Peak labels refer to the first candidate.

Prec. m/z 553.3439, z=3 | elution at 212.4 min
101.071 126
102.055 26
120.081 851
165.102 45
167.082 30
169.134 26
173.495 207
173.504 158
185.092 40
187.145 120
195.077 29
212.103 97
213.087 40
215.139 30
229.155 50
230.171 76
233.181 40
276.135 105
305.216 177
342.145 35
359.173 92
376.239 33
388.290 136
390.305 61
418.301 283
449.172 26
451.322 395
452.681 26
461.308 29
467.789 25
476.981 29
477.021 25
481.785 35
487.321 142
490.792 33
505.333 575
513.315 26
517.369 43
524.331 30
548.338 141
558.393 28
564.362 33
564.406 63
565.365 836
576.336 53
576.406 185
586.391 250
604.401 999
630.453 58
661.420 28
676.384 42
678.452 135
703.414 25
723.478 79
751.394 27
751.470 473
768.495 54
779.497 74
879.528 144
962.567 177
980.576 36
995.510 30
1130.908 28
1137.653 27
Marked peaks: 101.07: imm Q; 120.08: imm F; 187.15: int TI-CO; 215.14: int TI; 276.14: int FQ; 305.22: intact tag; 390.31: a1; 418.30: b1; 451.32: y1; 487.32: b2-H2O; 505.33: b2; 548.34: y2-NH3; 565.37: y2; 576.41: a3; 586.39: b3-H2O; 604.40: b3; 661.42: y3-NH3; 678.45: y3; 723.48: a4; 751.47: b4; 779.50: y4; 879.53: b5; 962.57: b6-H2O; 980.58: b6
Candidate: [TMTpro]-LSVFQTINK[TMTpro]
P(correct): 99%
Molecular formula: C64[13C]14H130N14[15N]4O20
Monoisotopic mass: 1657.0060 Da
Backbone bonds with an ion: 8 of 8
From protein: Monocarboxylate transporter 1 (Slc16a1, P53986)
Precursor neutral mass: 1657.010 Da

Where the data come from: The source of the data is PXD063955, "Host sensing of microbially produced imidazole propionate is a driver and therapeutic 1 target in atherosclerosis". Sample from Mus musculus. Enzymatic digestion was performed using trypsin. How were the spectra acquired? On Orbitrap Fusion, using HCD.